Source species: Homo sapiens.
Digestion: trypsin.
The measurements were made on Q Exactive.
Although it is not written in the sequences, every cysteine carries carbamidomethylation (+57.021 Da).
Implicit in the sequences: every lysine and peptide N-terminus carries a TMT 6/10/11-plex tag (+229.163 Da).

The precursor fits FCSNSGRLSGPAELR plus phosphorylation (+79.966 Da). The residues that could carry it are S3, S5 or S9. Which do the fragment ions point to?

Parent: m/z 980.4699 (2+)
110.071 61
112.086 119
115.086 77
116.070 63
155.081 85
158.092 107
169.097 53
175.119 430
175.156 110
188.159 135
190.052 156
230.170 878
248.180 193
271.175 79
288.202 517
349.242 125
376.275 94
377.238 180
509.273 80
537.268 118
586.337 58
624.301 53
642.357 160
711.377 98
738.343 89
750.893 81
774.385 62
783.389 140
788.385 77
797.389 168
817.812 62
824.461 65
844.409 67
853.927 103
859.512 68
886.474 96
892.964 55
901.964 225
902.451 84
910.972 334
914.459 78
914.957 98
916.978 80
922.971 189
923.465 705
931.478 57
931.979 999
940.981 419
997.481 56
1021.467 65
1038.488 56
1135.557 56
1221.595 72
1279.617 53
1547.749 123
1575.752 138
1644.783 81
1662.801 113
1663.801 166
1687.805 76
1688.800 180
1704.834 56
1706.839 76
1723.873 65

The modification is assigned to S9: FCSNSGRLS(ph)GPAELR. Putting the modification on S9 matches b7 at 1038.488 and y10 at 1135.557; putting it on S5 does not. There is a fit between b4 at 738.343, b7 at 1038.488 and y10 at 1135.557 and S9, and none between b4 at 738.343, b7 at 1038.488 and y10 at 1135.557 and S3.

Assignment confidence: almost certain
Explained peaks:
112.086  immonium R-NH3
158.092  y1-NH3
175.119  y1
230.170  tag ion
271.175  y2-NH3
288.202  y2
349.242  a1
377.238  b1
509.273  a2
537.268  b2
624.301  b3
642.357  y6
711.377  y7-H3PO4
738.343  b4
824.461  y8-H3PO4
931.478  precursor-H3PO4^2
1021.467  b7-NH3
1038.488  b7
1135.557  y10